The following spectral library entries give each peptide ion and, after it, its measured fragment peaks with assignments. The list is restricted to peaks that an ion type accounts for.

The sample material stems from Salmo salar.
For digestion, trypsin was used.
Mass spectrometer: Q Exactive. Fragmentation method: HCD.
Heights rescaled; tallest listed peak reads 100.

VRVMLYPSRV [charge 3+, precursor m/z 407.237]
```text
86.098[23] = L/I immonium
104.053[5] = M immonium
112.088[1] = R-NH3 immonium
120.081[4] = b2-NH3^2
136.076[100] = Y immonium
157.096[1] = int(PS-CO)
185.091[1] = int(PS)
229.639[11] = y4^2
239.150[9] = b2-NH3
256.175[5] = b2
257.160[2] = y2-NH3
274.186[1] = y2
327.249[2] = a3
338.215[4] = b3-NH3
341.193[2] = int(PSR)
355.245[4] = b3
359.203[24] = y6-NH3^2
361.218[10] = y3
440.259[2] = y4-H2O
441.248[4] = y4-NH3
458.272[58] = y4
469.259[1] = b4-NH3
486.286[22] = b4
571.375[31] = a5
599.369[24] = b5
621.332[2] = y5
734.432[4] = a6
762.421[2] = b6
```
Reliability: 99%

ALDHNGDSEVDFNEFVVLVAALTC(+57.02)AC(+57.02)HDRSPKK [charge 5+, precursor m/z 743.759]
```text
262.119[14] = int(FN)
276.134[5] = b5^2
284.195[6] = int(LVA)
312.228[5] = int(VVL)
346.214[5] = int(FVV)
355.236[6] = y3-NH3
372.261[13] = y3
373.149[5] = int(FNE-H2O)
391.162[35] = int(FNE)
409.218[7] = a4
437.214[6] = b4
470.195[6] = b9^2
506.186[6] = int(DFNE)
514.263[16] = y8^2
551.257[13] = b5
577.245[6] = b11^2
615.394[22] = y5
629.791[12] = y10^2
680.313[36] = y11^2
706.286[5] = b7-NH3
723.300[25] = b7
728.351[5] = y12-NH3^2
736.855[24] = y12^2
763.815[6] = b14-NH3^2
772.378[43] = y13^2
792.324[28] = b8-H2O
798.897[5] = y14-H2O^2
807.894[98] = y14^2
810.329[22] = b8
857.430[68] = y15^2
867.482[6] = y7
911.382[11] = a9
913.971[76] = y16^2
921.369[40] = b9-H2O
939.378[100] = b9
963.506[80] = y17^2
1013.042[42] = y18^2
1038.440[20] = b10
1086.572[20] = y19^2
1087.067[32] = y19^2 isotope
1098.548[20] = y9
1151.092[6] = y20^2
1153.474[39] = b11
1208.114[12] = y21^2
1258.574[6] = y10
1359.631[12] = y11
1360.627[14] = y11 isotope
1614.784[5] = y14
1615.779[6] = y14 isotope
```
Reliability: 99%

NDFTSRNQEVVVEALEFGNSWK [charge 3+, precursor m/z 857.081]
```text
201.123[16] = int(EV-CO)
229.119[31] = int(EV)
230.076[24] = b2
420.225[23] = y3
482.223[20] = b8^2
546.740[33] = b9^2
547.240[34] = b9^2 isotope
574.263[23] = y5-NH3
582.280[24] = y10-NH3^2
591.288[35] = y5
596.273[36] = b10^2
596.779[39] = b10^2 isotope
645.816[23] = b11^2
721.342[19] = y6-NH3
738.359[75] = y6
849.389[22] = y7-H2O
867.404[28] = y7
963.459[31] = y8-NH3
980.487[29] = y8
1051.520[33] = y9
1092.471[100] = b9
1180.543[30] = y10
1191.552[80] = b10
1290.615[71] = b11
```
Reliability: 99%